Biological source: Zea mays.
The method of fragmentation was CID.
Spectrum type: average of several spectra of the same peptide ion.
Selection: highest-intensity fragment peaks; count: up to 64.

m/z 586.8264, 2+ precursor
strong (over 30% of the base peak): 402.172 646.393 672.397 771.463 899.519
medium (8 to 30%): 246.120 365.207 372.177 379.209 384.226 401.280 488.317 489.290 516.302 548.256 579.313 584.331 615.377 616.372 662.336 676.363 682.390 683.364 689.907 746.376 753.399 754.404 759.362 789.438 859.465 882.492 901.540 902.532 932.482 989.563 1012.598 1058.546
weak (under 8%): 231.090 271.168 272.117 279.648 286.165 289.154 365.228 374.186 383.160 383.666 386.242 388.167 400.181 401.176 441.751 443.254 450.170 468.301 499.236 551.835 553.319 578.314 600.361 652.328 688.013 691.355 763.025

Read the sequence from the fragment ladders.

The neutral mass calculated from the precursor m/z 586.8264 and charge 2+ is 1171.638 Da.

y ions: C-terminus first, starting mass water plus a proton (19.018):
y ion 401.280: +382.262 = a gap, left open
y ion 516.302: +115.022 = D
y ion 615.377: +99.075 = V
y ion 672.397: +57.020 = G
y ion 771.463: +99.066 = V
y ion 899.519: +128.056 = Q
y ion 1012.598: +113.079 = L/I
The whole peptide (MH+) lies 160.05 above the last y ion, matching perhaps C + G (order unknown)

These steps get as far as <160.05>LQVGVD<382.262>, leaving the gaps open. Leu and Ile weigh the same, so both are written L.

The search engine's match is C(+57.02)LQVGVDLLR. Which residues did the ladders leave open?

The gap of 160.05 is C(+57.02), calculated 160.031.
The gap of 382.262 is LLR, calculated 382.269.
The whole peptide comes to 1171.638 Da, against 1171.638 measured.

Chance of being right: 99%
Fragment matches:
ion	m/z
y6+	672.397
y7+	771.463
y8+	899.519
b3+	402.172
y4+	516.302
y8-NH3+	882.492
a2+	246.120
y3+	401.280
y9+	1012.598
y5+	615.377
y7++	386.242
internal GVD	272.117
prec-NH3++	578.314
y2-NH3+	271.168
y8-NH3++	441.751
a3+	374.186